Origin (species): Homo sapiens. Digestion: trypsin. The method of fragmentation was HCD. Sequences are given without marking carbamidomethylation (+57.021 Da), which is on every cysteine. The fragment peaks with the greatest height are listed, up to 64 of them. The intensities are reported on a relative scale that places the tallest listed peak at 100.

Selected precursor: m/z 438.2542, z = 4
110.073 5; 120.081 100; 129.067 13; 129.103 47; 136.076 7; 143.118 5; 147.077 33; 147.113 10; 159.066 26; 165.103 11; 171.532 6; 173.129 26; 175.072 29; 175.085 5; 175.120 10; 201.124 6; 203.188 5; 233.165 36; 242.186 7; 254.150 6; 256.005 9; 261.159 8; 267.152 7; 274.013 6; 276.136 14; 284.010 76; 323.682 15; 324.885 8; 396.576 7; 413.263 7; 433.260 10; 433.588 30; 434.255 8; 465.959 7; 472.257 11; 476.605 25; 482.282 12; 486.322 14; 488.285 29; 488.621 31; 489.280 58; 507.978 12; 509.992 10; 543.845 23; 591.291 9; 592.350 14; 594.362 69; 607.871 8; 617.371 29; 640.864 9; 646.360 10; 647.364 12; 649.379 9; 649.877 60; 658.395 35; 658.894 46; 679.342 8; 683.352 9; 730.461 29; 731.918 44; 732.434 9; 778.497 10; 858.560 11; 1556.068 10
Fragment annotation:
| m/z | ion |
|---|---|
| 175.120 | y1 +R |
| 489.280 | y5 |
| 617.371 | y6 +K |
| 730.461 | y7 +L |
| 858.560 | y8 +K |
| 486.322 | y9²⁺ +L |
| 543.845 | y10²⁺ +D |
| 594.362 | y11²⁺ +T |
| 396.576 | y11³⁺ |
| 658.395 | y12²⁺ +Q |
| 731.918 | y13²⁺ +F |
| 488.285 | y13³⁺ |
| 175.072 | b2 +SS |
| 472.257 | y5-NH3 |
| 649.379 | y12-H2O²⁺ |
| 649.877 | y12-NH3²⁺ |
| 147.077 | a2 |
| 173.129 | internal SL-CO |
| 201.124 | internal SL |
| 233.165 | internal LF-CO |
| 242.186 | internal LK |
| 261.159 | internal LF |
| 276.136 | internal FQ |
| 120.081 | imm. F |
| 488.621 | y13³⁺ iso1 |
| 658.894 | y12²⁺ iso1 |
Ranking:
1. SSLFQTDLKLKGSGLR (prob. 99%)
Modifications: none; Theoretical neutral mass: 1748.9785 Da; Share of listed intensity explained: 61%; Cleavages seen: 11 of 15; From protein: Kinase D-interacting substrate of 220 kDa (KIDINS220, Q9ULH0); Species: Homo sapiens; Order not shown by the fragments: G12-L15